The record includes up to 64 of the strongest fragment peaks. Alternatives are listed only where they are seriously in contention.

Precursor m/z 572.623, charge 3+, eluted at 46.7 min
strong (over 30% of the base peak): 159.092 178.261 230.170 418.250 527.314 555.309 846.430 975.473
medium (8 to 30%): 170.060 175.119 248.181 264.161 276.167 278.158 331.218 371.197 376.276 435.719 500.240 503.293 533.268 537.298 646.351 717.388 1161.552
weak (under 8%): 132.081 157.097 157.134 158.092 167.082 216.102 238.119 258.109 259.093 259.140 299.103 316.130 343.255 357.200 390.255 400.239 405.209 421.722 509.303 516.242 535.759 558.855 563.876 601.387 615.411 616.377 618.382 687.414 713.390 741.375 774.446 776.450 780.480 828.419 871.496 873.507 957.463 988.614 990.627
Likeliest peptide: [TMT6plex]-TSHWEEAIQETR (confidence 99%)
Formula: C71[13C]4H115N20[15N]O25; Theoretical neutral mass: 1714.8478 Da; Share of listed intensity explained: 70%; Bonds covered: 11 of 11; Protein's organism: Cricetulus griseus; Order not fixed by the main ion series: none
Ion assignments: 175.119: y(1), 276.167: y(2), 405.209: y(3), 533.268: y(4), 646.351: y(5), 717.388: y(6), 846.430: y(7), 975.473: y(8), 1161.552: y(9), 331.218: b(1), 418.250: b(2), 555.309: b(3), 278.158: b(3)^2, 371.197: b(4)^2, 435.719: b(5)^2, 500.240: b(6)^2, 535.759: b(7)^2, 158.092: y(1)-17, 259.140: y(2)-17, 516.242: y(4)-17, 828.419: y(7)-18, 957.463: y(8)-18, 400.239: b(2)-18, 537.298: b(3)-18, 390.255: a(2), 527.314: a(3), 258.109: QE internal, 259.093: EE internal, 316.130: WE internal, 159.092: imm. W, 230.170: cleaved tag

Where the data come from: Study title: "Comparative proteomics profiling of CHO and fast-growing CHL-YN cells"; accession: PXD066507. Species sampled: Cricetulus griseus. Experimental condition: tmt channels: CHO-K1-IgG cells, CHL-YN-IgG cells, lung tissue (triplicates); fraction: 23. Cleavage enzyme: trypsin. Tandem mass spectra were obtained on Orbitrap Fusion Lumos by means of HCD fragmentation.